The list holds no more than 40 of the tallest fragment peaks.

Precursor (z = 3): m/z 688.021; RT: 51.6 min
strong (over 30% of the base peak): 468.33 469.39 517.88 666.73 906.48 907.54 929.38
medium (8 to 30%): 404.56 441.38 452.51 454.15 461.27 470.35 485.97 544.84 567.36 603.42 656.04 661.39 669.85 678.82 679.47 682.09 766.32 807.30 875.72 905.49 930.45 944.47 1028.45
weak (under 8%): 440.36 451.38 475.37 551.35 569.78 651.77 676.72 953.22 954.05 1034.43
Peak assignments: 475.37 (y(3)); 517.88 (b(6)++); 551.35 (b(2)); 567.36 (b(7)++); 603.42 (y(4)); 661.39 (b(3)-H2O); 679.47 (b(3)); 682.09 (prec-H2O+++); 766.32 (y(5)); 807.30 (b(4)); 929.38 (y(6)); 930.45 (y(6) M+1); 944.47 (b(12)++); 1028.45 (y(7)); 1034.43 (b(6))
Putative peptide: [TMTpro]-VM[Oxidation]QQNLVYYQYHR, very high
Mods: a TMTpro tag on the N-terminus and oxidation on M2
Elemental formula: C87[13C]7H141N23[15N]2O25S
Share of listed intensity explained: 35%
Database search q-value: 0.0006
Protein's organism: Homo sapiens
Order taken from the database: V1-M2, N5-L6, Y11-H12

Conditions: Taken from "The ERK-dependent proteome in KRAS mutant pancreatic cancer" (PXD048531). Sample species: Homo sapiens. The study maps ERK-dependent protein and phosphosite changes in KRAS mutant pancreatic cancer cell lines treated with the selective ERK1/2 inhibitor SCH772984 or DMSO for 1 and 24 h. Each cell line forms one TMTpro 16-plex set (quadruplicates per condition and time), fractionated by high-pH reversed phase and analysed for global proteome and Fe-NTA/TiO2-enriched phosphoproteome. The sample: material: cultured cells; health: pancreatic ductal adenocarcinoma (KRAS mutant); extract: total peptides (global proteome); multiplexed conditions: SCH772984 1 uM vs vehicle (DMSO), 1 h and 24 h; fraction: 15. Proteins were proteolysed with trypsin. Instrument = Orbitrap Fusion Lumos; fragmentation = CID. Fragment masses are of low resolution, good to about 0.5 m/z.